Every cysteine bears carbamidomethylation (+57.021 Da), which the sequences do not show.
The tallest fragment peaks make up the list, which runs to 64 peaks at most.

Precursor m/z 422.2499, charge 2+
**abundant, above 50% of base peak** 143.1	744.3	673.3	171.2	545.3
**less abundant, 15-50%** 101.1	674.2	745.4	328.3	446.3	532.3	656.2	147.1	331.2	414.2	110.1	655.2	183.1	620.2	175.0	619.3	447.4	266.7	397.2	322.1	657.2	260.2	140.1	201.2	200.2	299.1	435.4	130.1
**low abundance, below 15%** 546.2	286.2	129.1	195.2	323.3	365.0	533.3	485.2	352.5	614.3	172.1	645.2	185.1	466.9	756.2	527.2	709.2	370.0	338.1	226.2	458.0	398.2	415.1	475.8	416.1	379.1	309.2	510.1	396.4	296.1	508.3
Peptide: VAQVDALK
Match probability: 99%
Mods: none | Elemental formula: C37H66N10O12 | Backbone bonds with an ion: 7 of 7 | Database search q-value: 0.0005 | Neutral mass: 842.485 Da
Labelled peaks: 129.1 [y1-H2O], 130.1 [y1-NH3], 143.1 [a2], 147.1 [y1], 171.2 [b2], 260.2 [y2], 299.1 [b3], 331.2 [y3], 446.3 [y4], 545.3 [y5], 546.2 [y5 isotope], 673.3 [y6], 674.2 [y6 isotope], 744.3 [y7], 745.4 [y7 isotope]

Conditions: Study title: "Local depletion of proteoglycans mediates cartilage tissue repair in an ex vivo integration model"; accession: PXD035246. The sample originates from Sus scrofa domesticus. Conditions of this sample: material: articular cartilage explant; medium: SILAC DMEM with 10% dialyzed FBS, heavy arginine and lysine. Protein digestion was performed with trypsin. Spectra from Orbitrap Fusion Lumos, fragmentation method HCD. MS2 resolution: low (0.5 m/z tolerance).